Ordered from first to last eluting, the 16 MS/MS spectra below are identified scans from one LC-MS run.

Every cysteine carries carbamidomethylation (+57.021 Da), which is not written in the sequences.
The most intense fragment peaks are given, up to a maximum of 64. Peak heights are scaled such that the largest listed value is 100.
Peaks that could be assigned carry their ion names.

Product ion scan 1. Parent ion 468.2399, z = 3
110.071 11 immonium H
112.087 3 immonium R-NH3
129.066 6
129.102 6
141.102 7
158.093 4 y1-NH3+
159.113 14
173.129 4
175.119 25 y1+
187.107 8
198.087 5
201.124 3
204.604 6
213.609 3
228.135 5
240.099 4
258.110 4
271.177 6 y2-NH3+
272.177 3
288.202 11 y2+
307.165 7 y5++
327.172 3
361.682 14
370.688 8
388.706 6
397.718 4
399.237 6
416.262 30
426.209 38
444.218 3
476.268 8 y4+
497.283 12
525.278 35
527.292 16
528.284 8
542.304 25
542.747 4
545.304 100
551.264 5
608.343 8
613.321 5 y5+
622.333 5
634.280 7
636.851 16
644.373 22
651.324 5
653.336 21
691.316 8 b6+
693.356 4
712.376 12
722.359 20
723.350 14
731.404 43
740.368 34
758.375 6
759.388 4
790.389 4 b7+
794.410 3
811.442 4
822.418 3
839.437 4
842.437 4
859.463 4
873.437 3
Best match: NRYAGEVHGMIR
How sure: very likely, 90%
Calculated monoisotopic mass: 1401.6936 Da | Error: +3.1 ppm

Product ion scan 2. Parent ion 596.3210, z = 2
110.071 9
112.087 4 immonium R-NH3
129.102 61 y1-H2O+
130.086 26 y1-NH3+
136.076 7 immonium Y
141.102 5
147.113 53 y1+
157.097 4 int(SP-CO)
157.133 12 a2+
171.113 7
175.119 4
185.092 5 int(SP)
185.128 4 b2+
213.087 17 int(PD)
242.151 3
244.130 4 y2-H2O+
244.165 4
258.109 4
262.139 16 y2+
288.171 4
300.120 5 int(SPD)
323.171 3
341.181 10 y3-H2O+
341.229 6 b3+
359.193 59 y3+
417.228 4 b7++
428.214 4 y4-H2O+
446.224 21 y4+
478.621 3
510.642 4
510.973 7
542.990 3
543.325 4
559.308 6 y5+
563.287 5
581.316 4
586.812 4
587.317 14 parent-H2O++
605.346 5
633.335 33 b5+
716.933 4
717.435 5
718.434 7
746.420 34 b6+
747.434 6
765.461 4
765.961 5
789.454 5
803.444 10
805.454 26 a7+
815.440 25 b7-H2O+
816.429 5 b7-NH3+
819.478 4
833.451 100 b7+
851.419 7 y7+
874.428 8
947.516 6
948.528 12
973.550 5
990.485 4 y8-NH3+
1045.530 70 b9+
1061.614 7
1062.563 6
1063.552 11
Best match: AIRYEISPDK
How sure: near certain, 99%
Calculated monoisotopic mass: 1190.6295 Da | Error: -1.8 ppm

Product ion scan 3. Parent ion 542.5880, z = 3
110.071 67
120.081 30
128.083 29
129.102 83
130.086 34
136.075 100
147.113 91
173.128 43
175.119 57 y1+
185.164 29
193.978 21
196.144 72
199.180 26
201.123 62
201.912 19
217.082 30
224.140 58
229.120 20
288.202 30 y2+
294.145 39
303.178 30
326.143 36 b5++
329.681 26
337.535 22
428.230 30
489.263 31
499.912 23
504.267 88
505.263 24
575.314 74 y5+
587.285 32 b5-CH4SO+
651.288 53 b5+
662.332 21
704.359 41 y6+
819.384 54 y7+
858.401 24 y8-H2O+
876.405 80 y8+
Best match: KM(+15.99)DLM(+15.99)VGDEASELR
How sure: near certain, 99%
Calculated monoisotopic mass: 1624.7437 Da | Error: -0.9 ppm

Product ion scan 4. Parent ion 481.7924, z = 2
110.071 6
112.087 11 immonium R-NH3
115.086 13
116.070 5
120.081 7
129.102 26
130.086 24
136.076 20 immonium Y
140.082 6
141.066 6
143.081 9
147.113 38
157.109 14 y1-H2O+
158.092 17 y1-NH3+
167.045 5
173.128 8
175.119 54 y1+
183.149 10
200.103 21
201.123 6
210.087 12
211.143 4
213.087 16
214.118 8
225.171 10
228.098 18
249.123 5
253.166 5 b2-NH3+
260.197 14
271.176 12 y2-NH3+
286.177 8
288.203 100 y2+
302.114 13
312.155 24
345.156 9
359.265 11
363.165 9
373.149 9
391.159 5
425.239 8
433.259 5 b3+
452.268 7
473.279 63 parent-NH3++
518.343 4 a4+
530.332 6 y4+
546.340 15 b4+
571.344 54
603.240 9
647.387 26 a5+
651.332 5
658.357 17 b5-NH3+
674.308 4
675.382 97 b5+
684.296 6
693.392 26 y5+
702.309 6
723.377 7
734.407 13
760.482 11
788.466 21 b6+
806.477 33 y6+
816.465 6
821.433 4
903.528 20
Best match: RIYLELR
How sure: near certain, 99%
Calculated monoisotopic mass: 961.5709 Da | Error: -0.7 ppm

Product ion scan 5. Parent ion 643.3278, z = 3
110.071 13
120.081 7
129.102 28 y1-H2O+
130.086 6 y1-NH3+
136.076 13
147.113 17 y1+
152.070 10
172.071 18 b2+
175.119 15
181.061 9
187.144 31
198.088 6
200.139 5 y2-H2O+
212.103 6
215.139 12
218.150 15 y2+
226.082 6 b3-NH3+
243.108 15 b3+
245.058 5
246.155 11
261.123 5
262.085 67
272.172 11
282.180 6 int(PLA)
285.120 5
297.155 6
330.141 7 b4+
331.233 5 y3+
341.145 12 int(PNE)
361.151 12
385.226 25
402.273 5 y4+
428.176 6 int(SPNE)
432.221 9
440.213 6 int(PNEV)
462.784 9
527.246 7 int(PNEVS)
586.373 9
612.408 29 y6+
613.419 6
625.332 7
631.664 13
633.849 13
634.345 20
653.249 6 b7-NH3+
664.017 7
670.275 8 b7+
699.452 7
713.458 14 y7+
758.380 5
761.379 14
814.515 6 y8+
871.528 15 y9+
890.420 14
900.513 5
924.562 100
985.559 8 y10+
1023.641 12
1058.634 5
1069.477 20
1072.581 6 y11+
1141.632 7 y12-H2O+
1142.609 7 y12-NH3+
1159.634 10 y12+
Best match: NGASPNEVSSNGTTPLAIAK
How sure: near certain, 99%
Calculated monoisotopic mass: 1926.9647 Da | Error: -1.6 ppm

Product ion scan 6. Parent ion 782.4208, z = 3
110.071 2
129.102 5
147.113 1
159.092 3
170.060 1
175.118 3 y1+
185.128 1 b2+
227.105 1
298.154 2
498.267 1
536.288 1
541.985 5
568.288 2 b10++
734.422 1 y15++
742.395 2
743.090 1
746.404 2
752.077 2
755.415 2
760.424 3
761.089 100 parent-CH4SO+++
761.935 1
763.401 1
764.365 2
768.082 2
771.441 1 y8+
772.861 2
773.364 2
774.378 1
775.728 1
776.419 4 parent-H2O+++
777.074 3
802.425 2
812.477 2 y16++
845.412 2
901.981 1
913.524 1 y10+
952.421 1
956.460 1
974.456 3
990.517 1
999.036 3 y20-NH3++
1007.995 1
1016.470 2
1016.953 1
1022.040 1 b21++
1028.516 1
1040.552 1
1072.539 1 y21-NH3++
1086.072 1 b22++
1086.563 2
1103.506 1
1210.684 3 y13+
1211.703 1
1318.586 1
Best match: IAM(+15.99)GAFDRTRPTVAAGAVGLAQR
How sure: very likely, 90%
Calculated monoisotopic mass: 2344.2434 Da | Error: -1.2 ppm
Probable co-eluting peptide: WKKPFDPENTEEAEFHVDK/3 at m/z 782.70, with y1+ 147.113, y4+ 498.267, y6+ 774.378, b6+ 802.425, y7+ 845.412, y8+ 974.456, b8+ 1028.516, y11+ 1318.586

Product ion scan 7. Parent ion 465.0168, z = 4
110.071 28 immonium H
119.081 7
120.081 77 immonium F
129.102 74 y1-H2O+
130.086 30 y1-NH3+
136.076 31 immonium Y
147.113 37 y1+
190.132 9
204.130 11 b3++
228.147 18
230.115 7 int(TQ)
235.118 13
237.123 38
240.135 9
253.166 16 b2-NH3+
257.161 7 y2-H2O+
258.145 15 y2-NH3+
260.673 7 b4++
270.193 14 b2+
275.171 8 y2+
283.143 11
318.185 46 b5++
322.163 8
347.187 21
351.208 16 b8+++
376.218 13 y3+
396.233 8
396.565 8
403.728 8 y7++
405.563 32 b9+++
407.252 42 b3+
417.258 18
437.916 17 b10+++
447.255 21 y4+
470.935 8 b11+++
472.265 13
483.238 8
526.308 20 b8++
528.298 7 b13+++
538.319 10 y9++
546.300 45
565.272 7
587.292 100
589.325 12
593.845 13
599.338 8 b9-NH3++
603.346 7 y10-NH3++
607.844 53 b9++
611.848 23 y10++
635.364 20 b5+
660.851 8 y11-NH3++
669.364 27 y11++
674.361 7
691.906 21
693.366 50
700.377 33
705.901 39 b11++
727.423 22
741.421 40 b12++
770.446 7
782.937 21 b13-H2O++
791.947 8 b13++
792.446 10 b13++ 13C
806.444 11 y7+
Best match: LRHLDFLRYPVATQK
How sure: near certain, 99%
Calculated monoisotopic mass: 1856.0421 Da | Error: -2.1 ppm
Probable co-eluting peptide: RAPFDLFENRK/3 at m/z 464.92, with b2+ 228.147, y3+ 417.258, b4+ 472.265, y4+ 546.300, b5+ 587.292, y5+ 693.366, b6+ 700.377

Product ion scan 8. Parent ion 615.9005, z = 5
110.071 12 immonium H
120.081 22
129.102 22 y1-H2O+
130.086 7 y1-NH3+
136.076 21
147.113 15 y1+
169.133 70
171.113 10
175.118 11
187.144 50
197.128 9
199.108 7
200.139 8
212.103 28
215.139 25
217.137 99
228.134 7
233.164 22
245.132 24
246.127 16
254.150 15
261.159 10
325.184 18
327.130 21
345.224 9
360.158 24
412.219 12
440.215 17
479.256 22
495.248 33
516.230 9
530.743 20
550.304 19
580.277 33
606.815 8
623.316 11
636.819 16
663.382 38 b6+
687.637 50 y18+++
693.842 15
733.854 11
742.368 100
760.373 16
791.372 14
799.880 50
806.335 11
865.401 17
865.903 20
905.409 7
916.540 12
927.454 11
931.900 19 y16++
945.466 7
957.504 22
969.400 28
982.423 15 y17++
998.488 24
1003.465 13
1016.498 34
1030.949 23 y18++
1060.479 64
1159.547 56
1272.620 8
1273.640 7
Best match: HLEGLLPVGVPTTDTQRTEDTQHCGEGK
How sure: very likely, 90%
Calculated monoisotopic mass: 3074.4727 Da | Error: -2.1 ppm
Probable co-eluting peptide: IMDPNIVGNEHYDVAR/3 at m/z 614.96, with y1+ 175.118, b2+ 245.132, y3+ 345.224, b3+ 360.158, y5+ 623.316, y6+ 760.373, y8+ 1003.465, y9+ 1060.479, y10+ 1159.547

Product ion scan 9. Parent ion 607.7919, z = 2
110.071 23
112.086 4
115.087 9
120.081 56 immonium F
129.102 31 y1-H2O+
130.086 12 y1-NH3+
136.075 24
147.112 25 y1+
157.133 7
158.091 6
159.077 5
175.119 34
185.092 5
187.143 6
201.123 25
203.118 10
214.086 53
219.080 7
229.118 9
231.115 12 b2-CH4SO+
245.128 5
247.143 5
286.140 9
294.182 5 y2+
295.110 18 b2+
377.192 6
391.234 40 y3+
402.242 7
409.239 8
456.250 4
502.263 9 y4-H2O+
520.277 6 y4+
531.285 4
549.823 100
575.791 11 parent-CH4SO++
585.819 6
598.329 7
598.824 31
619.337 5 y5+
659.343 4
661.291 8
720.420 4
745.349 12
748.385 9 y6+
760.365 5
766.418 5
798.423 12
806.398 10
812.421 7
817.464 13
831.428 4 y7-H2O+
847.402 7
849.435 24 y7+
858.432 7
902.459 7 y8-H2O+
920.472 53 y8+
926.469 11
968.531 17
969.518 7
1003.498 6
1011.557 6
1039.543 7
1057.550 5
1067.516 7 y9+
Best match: FM(+15.99)ATEVEPFK
How sure: near certain, 99%
Calculated monoisotopic mass: 1213.5689 Da | Error: +0.3 ppm

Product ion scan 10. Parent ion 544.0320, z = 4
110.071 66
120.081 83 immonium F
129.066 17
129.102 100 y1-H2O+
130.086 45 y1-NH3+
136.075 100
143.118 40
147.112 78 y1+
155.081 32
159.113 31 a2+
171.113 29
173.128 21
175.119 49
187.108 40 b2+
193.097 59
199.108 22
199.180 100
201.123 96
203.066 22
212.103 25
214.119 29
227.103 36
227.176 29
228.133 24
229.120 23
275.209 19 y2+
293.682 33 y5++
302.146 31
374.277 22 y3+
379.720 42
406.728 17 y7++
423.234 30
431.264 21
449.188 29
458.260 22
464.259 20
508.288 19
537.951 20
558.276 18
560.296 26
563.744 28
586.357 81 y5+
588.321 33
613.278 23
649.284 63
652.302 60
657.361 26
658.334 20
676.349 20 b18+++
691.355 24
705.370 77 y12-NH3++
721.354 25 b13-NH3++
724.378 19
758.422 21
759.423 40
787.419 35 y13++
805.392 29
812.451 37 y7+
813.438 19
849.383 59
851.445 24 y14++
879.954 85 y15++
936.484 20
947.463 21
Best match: VSDLGQFIRESEPEPDVKK
How sure: near certain, 99%
Calculated monoisotopic mass: 2172.1063 Da | Error: -3.4 ppm

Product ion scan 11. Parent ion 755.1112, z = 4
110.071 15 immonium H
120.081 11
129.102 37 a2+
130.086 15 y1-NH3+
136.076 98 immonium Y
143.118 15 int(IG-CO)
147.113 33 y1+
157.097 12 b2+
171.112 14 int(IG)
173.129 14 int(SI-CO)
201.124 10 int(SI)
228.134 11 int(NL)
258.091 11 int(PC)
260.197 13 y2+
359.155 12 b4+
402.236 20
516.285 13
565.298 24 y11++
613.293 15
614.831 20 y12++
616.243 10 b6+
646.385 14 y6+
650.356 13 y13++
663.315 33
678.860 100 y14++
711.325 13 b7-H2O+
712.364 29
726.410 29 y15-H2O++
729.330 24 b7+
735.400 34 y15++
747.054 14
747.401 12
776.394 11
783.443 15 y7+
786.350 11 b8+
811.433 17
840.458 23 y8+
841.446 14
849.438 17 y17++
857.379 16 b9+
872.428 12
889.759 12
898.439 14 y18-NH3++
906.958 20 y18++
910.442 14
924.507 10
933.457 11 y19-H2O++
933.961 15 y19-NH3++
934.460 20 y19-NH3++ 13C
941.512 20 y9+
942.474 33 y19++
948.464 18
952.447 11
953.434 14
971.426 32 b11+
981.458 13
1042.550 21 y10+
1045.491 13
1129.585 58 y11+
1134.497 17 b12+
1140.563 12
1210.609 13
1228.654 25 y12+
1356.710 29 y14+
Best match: VGDSPCIGAGGYADNNLGAVSTTGHGESILK
How sure: near certain, 99%
Calculated monoisotopic mass: 3016.4196 Da | Error: -1.3 ppm

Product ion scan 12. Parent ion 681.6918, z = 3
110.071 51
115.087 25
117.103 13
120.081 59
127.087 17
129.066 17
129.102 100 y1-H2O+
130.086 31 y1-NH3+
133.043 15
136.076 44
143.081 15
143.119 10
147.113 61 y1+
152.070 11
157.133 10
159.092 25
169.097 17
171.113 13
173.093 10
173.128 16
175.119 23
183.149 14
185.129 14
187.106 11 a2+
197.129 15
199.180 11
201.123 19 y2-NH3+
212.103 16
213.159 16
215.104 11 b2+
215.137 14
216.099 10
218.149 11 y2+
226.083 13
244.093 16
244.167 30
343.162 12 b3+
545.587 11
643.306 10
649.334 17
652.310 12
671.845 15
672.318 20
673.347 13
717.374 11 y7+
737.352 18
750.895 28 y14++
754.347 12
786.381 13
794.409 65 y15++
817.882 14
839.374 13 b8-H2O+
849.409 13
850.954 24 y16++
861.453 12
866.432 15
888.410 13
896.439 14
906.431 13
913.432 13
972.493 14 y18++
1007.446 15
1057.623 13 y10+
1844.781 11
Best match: VDQLSGEQEVLKGELEAAK
How sure: near certain, 99%
Calculated monoisotopic mass: 2042.0532 Da | Error: +0.2 ppm

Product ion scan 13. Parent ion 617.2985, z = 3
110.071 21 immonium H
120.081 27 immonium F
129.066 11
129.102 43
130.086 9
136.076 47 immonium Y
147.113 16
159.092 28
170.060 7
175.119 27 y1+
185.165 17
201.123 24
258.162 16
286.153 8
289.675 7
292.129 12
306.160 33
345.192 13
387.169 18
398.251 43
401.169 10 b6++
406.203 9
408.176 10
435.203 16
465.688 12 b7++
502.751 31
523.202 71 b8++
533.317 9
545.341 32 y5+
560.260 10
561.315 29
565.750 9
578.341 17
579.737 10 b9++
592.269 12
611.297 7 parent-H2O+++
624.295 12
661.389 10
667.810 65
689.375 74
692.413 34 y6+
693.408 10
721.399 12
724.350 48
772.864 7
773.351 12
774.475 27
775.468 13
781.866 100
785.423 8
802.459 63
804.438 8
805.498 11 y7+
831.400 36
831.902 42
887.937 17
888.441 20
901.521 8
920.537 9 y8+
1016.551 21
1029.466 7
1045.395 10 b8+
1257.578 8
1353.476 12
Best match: DDNRYHEDIFGVTLR
How sure: very likely, 90%
Calculated monoisotopic mass: 1848.8755 Da | Error: -1.0 ppm

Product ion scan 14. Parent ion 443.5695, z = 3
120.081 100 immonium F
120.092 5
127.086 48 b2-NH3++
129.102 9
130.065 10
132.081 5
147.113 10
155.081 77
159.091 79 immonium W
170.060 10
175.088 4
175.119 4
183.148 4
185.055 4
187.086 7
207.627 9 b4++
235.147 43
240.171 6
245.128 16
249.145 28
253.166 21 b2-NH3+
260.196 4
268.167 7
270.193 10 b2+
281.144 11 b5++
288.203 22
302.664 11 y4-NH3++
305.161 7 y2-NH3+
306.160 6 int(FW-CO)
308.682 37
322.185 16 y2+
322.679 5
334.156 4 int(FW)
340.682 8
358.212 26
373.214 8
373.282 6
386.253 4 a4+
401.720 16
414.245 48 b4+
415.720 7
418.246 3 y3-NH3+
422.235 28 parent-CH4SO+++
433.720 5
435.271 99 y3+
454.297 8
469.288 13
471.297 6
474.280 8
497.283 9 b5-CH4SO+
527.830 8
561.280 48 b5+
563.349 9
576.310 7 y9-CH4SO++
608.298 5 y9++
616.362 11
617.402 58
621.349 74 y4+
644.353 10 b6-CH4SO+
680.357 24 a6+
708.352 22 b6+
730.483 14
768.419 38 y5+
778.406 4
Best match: IRSGM(+15.99)FWLRF
How sure: near certain, 99%
Calculated monoisotopic mass: 1327.6859 Da | Error: +0.5 ppm

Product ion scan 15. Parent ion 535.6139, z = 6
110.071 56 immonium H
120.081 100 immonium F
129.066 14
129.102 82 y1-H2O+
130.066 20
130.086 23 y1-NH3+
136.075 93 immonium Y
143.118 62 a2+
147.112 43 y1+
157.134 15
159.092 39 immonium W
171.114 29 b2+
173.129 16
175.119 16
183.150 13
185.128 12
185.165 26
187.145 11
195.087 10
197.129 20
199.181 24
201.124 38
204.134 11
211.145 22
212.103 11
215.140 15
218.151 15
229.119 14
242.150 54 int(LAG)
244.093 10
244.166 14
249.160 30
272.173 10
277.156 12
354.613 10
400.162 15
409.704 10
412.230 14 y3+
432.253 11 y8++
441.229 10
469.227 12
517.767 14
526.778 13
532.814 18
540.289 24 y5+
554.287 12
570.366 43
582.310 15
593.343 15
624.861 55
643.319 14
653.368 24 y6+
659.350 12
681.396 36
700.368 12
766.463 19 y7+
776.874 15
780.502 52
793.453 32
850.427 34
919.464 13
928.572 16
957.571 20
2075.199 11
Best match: AVM(+15.99)EALREEGFPIRPHYFWPLLAGHQK
How sure: very likely, 90%
Calculated monoisotopic mass: 3207.6440 Da | Error: -1.3 ppm

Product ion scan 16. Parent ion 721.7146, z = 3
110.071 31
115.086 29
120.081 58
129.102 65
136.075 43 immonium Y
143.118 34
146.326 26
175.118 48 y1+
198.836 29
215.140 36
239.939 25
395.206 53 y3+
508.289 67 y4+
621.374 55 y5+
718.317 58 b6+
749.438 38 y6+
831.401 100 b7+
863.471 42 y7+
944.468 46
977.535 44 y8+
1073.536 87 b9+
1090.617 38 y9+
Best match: M(+15.99)RIGDELLEINNQILYGR
How sure: near certain, 99%
Calculated monoisotopic mass: 2162.1154 Da | Error: +3.0 ppm

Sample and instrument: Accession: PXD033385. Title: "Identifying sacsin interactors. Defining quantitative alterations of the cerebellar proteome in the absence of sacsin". Species listed for the study: Homo sapiens and Mus musculus. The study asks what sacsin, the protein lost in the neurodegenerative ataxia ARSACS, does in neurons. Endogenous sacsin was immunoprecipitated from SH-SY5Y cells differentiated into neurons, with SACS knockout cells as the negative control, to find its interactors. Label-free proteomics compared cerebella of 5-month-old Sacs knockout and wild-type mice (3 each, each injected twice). Sample details: strain: C57BL/6; material: cerebellum; genotype: Sacs knockout; extract: whole tissue lysate (8 M urea); method: Orbitrap Exploris 480. Enzymatic digestion was performed using trypsin. Ions fragmented via HCD.